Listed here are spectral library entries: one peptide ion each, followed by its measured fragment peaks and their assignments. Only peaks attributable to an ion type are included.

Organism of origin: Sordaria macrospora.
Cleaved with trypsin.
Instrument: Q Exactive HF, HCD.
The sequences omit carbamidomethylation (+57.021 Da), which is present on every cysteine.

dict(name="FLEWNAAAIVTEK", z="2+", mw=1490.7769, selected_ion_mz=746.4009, peaks={120.08: (999, "imm(F)"), 233.17: (821, "a2"), 261.16: (456, "b2"), 147.11: (228, "y1"), 377.20: (222, "y3"), 159.09: (218, "imm(W)"), 476.27: (207, "y4"), 916.51: (200, "y9"), 1231.62: (171, "y11"), 802.48: (111, "y8"), 129.10: (108, "y1-H2O"), 1102.59: (106, "y10"), 731.43: (103, "y7"), 660.40: (101, "y6"), 589.35: (92, "y5"), 201.12: (87, "VT internal"), 390.20: (86, "b3"), 130.09: (71, "y1-NH3"), 243.13: (69, "LE internal"), 328.16: (67, "NAAA internal"), 327.20: (56, "AAAI internal"), 186.09: (52, "NA internal")})
P(correct): 0.99